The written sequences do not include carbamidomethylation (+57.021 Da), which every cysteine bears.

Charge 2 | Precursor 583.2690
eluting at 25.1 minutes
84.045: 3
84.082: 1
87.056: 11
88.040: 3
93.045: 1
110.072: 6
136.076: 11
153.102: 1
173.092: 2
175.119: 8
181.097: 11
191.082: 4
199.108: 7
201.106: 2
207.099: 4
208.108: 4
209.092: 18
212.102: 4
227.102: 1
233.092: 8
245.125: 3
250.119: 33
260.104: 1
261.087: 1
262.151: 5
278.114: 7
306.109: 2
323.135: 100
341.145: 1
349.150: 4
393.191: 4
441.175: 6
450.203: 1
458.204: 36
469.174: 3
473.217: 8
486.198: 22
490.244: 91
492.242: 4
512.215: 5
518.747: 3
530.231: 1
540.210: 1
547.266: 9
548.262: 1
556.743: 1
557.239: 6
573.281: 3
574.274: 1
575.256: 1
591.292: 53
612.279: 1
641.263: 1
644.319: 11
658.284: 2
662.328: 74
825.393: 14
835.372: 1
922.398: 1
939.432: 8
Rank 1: EPNYATPMSR (confidence 0.99)
Modified residues: none | Elemental formula: C49H76N14O17S
Peak assignments:
84.045: 3 <imm(E-H2O)>
84.082: 1 <?>
87.056: 11 <imm(N)>
88.040: 3 <?>
93.045: 1 <?>
110.072: 6 <?>
136.076: 11 <imm(Y)>
153.102: 1 <?>
173.092: 2 <int AT>
175.119: 8 <y1>
181.097: 11 <?>
191.082: 4 <?>
199.108: 7 <a2>
201.106: 2 <?>
207.099: 4 <?>
208.108: 4 <?>
209.092: 18 <b2-H2O>
212.102: 4 <int PN>
227.102: 1 <b2>
233.092: 8 <?>
245.125: 3 <y2-NH3>
250.119: 33 <int NY-CO>
260.104: 1 <?>
261.087: 1 <?>
262.151: 5 <y2>
278.114: 7 <int NY>
306.109: 2 <?>
323.135: 100 <b3-H2O>
341.145: 1 <b3>
349.150: 4 <int NYA>
393.191: 4 <y3>
441.175: 6 <?>
450.203: 1 <?>
458.204: 36 <?>
469.174: 3 <?>
473.217: 8 <y4-NH3>
486.198: 22 <b4-H2O>
490.244: 91 <y4>
492.242: 4 <?>
512.215: 5 <?>
518.747: 3 <y9++>
530.231: 1 <?>
540.210: 1 <?>
547.266: 9 <?>
548.262: 1 <?>
556.743: 1 <?>
557.239: 6 <b5-H2O>
573.281: 3 <y5-H2O>
574.274: 1 <?>
575.256: 1 <?>
591.292: 53 <y5>
612.279: 1 <?>
641.263: 1 <?>
644.319: 11 <y6-H2O>
658.284: 2 <b6-H2O>
662.328: 74 <y6>
825.393: 14 <y7>
835.372: 1 <?>
922.398: 1 <?>
939.432: 8 <y8>

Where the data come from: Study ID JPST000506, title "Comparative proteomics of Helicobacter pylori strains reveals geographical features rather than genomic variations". Protease for the digest: trypsin.